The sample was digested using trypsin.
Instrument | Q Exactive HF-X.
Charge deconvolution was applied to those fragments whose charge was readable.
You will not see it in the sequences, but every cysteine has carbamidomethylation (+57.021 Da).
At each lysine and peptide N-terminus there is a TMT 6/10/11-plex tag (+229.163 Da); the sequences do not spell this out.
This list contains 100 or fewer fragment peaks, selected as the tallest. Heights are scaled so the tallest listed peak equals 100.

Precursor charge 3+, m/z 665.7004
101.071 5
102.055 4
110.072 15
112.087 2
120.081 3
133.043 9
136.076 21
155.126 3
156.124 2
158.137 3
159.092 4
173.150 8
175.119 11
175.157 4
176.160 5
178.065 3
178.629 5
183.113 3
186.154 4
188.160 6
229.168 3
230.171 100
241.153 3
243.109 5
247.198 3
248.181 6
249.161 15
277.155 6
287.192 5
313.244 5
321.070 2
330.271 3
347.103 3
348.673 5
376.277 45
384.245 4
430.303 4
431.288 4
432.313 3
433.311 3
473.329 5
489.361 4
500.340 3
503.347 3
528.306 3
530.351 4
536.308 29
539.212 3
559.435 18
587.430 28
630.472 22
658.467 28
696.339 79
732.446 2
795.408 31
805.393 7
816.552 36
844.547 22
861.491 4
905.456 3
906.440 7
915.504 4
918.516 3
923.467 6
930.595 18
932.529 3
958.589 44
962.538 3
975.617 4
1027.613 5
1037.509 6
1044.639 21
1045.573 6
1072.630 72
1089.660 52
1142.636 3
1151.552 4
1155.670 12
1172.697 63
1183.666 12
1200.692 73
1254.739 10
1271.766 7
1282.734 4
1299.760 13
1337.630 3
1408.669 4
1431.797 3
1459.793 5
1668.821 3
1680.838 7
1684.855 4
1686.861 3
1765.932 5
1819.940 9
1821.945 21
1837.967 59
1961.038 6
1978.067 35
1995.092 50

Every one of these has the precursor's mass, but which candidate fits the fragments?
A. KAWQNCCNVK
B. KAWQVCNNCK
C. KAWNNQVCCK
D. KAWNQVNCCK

Candidate C, KAWNNQVCCK. The b and y ion matches total 7 for A, 9 for B, 18 for C and 14 for D.

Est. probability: 0.99
Peak identities: {"intact tag": 230.171, "y3": 696.339, "b6": 1200.692, "b5": 1072.630, "a6": 1172.697, "precursor": 1995.092, "y1": 376.277, "b4": 958.589, "a3": 816.552, "y4": 795.408, "y2": 536.308, "b2": 658.467, "b1": 587.430, "a2": 630.472, "b3": 844.547, "a5": 1044.639, "a1": 559.435, "a4": 930.595, "b7": 1299.760, "b6-17": 1183.666, "Imm-C(cam)": 133.043, "a7": 1271.766, "y5-17": 906.440, "y6": 1037.509, "y5": 923.467, "Imm-Q": 101.071, "internal NQ": 243.109, "y3^2": 348.673, "b8": 1459.793, "b7-17": 1282.734, "y7": 1151.552, "Imm-W": 159.092, "y9": 1408.669, "a8": 1431.797, "b5-17^2": 528.306, "y8": 1337.630, "internal CC": 321.070}